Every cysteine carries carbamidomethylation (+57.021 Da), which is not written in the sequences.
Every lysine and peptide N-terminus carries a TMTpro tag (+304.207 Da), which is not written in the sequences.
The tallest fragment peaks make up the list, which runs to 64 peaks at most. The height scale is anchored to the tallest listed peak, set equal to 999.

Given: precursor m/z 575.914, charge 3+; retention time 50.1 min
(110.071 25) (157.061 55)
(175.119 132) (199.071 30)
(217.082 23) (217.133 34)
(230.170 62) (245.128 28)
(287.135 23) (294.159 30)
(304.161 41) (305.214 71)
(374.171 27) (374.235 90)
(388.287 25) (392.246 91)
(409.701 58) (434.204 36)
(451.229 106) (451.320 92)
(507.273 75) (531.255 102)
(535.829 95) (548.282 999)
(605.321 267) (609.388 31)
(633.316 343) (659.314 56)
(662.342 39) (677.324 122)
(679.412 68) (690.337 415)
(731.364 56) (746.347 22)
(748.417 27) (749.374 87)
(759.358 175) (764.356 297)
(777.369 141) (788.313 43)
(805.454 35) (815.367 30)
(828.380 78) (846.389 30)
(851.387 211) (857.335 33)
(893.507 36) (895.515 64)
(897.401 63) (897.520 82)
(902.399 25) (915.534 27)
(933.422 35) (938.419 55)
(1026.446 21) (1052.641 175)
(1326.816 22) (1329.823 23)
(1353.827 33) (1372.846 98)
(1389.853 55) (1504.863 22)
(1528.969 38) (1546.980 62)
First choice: SDS[Phospho]GGSSSEPFER
How sure: 0.99
Other candidates: none
Modified residues: phosphorylation on S3
Molecular formula: C61[13C]7H106N17[15N]2O31P
Theoretical neutral mass: 1724.7215 Da
Backbone bonds with an ion: 10 of 12
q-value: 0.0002
Observed mass: 1724.720 Da
Explained peaks:
(110.071 25)[?] (157.061 55)[?]
(175.119 132)[y1] (199.071 30)[int SE-H2O]
(217.082 23)[int SE] (217.133 34)[int PF-CO]
(230.170 62)[?] (245.128 28)[int PF]
(287.135 23)[y2-NH3] (294.159 30)[?]
(304.161 41)[y2] (305.214 71)[intact tag]
(374.171 27)[y6-NH3^2] (374.235 90)[?]
(388.287 25)[?] (392.246 91)[b1]
(409.701 58)[?] (434.204 36)[y3-NH3]
(451.229 106)[y3] (451.320 92)[?]
(507.273 75)[b2] (531.255 102)[y4-NH3]
(535.829 95)[?] (548.282 999)[y4]
(605.321 267)[?] (609.388 31)[?]
(633.316 343)[b4-H3PO4] (659.314 56)[y5-H2O]
(662.342 39)[?] (677.324 122)[y5]
(679.412 68)[?] (690.337 415)[b5-H3PO4]
(731.364 56)[?] (746.347 22)[y6-H2O]
(748.417 27)[?] (749.374 87)[?]
(759.358 175)[?] (764.356 297)[y6]
(777.369 141)[b6-H3PO4] (788.313 43)[b5]
(805.454 35)[?] (815.367 30)[?]
(828.380 78)[?] (846.389 30)[?]
(851.387 211)[y7] (857.335 33)[b6-H2O]
(893.507 36)[?] (895.515 64)[?]
(897.401 63)[?] (897.520 82)[?]
(902.399 25)[?] (915.534 27)[?]
(933.422 35)[?] (938.419 55)[y8]
(1026.446 21)[?] (1052.641 175)[?]
(1326.816 22)[?] (1329.823 23)[?]
(1353.827 33)[?] (1372.846 98)[?]
(1389.853 55)[?] (1504.863 22)[?]
(1528.969 38)[?] (1546.980 62)[?]

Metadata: The sample derives from Mus musculus. Recorded for this sample: material: chondrocytes; extract: phosphopeptide enriched (Fe-NTA); fraction: 11. The peptides come from proteins digested with trypsin. Recorded on Orbitrap Fusion Lumos.